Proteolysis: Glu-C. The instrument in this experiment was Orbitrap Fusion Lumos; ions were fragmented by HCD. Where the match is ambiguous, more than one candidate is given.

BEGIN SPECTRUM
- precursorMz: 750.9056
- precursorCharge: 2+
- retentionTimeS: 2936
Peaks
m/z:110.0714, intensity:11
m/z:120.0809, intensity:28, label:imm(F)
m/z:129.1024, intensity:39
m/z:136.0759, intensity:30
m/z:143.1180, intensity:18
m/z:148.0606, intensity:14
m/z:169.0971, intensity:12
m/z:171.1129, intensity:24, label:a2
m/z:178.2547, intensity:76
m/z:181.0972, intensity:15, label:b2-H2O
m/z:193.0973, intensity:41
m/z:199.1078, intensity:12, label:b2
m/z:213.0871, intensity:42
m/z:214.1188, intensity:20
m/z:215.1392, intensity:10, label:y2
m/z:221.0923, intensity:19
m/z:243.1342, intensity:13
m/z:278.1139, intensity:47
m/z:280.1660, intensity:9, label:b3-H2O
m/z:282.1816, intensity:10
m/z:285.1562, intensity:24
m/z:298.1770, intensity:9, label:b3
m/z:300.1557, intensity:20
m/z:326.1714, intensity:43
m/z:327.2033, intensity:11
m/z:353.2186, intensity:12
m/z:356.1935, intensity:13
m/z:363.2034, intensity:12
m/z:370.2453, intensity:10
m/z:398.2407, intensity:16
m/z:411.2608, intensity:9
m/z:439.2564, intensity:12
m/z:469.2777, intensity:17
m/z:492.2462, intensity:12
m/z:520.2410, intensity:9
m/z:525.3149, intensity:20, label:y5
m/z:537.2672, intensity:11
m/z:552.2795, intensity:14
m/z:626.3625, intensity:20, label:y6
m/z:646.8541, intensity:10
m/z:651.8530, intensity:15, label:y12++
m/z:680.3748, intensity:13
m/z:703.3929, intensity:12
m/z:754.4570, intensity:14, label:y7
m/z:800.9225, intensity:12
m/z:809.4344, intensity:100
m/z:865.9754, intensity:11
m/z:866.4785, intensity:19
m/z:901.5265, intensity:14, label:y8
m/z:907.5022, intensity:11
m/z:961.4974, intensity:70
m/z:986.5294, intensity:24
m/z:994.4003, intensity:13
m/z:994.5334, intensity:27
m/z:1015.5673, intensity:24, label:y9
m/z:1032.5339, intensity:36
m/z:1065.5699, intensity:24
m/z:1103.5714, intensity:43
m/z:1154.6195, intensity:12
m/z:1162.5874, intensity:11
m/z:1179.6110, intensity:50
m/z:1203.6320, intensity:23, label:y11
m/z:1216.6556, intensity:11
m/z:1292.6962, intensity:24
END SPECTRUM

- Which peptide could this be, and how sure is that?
  PTVGMNFKTPRGPV
Probability correct: 0.99

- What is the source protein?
  Small ribosomal subunit protein eS17 (RPS17, P08708), residues 122 to 135.

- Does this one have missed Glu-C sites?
  None were missed.